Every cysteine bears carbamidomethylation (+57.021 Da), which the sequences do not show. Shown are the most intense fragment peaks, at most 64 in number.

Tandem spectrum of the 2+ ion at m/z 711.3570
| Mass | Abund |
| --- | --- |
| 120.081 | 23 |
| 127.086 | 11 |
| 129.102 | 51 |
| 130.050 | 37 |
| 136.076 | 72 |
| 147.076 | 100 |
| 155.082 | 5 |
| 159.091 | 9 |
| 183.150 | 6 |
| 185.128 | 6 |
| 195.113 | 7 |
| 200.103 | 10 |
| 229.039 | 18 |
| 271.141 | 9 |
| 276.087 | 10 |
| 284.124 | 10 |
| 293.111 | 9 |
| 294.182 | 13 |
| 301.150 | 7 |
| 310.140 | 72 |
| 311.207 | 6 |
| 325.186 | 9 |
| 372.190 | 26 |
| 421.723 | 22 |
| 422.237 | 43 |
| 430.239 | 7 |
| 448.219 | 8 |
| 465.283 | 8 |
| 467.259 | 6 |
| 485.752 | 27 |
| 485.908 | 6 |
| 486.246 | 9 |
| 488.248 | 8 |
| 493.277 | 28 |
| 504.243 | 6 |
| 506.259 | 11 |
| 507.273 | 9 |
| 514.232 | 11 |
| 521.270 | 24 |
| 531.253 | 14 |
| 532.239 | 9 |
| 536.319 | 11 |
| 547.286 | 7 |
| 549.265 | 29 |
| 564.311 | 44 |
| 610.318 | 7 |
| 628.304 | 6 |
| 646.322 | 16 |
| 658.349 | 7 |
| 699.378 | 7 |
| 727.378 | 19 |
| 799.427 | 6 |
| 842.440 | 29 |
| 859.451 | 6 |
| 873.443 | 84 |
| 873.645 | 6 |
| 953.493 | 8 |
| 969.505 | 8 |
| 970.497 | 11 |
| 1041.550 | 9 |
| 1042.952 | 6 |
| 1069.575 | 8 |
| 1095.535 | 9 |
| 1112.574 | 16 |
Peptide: [+43.0058]-KEFTPPVQAAYQ
How sure: 0.80
Could also be: other - 0.20
Neutral mass: 1420.699 Da
Annotation:
* 147.076 = y1
* 873.443 = y8
* 310.140 = y2
* 136.076 = immonium Y
* 564.311 = PPVQAA internal
* 422.237 = PPVQ internal
* 130.050 = y1-NH3
* 842.440 = b7
* 549.265 = b4
* 493.277 = PPVQA internal
* 485.752 = b8++
* 372.190 = b6++
* 521.270 = b9++
* 120.081 = immonium F
* 421.723 = b7++
* 1112.574 = b10
* 646.322 = b5
* 531.253 = b4-H2O
* 294.182 = PPV internal
* 970.497 = b8
* 200.103 = QA internal
* 284.124 = b2-NH3
* 325.186 = PVQ internal
* 1095.535 = b10-NH3
* 293.111 = y2-NH3
* 271.141 = QAA internal
* 532.239 = b4-NH3
* 448.219 = b3
* 195.113 = PP internal
* 301.150 = b2
* 467.259 = PVQAA internal
* 628.304 = b5-H2O

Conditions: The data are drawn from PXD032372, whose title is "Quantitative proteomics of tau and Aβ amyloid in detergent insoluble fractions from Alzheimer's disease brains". Sample origin: Homo sapiens. The sample: material: frontal cortex; clinical group: Alzheimer's disease. Enzyme: Lys-N. Fragment spectra were generated by HCD and measured on Orbitrap Eclipse.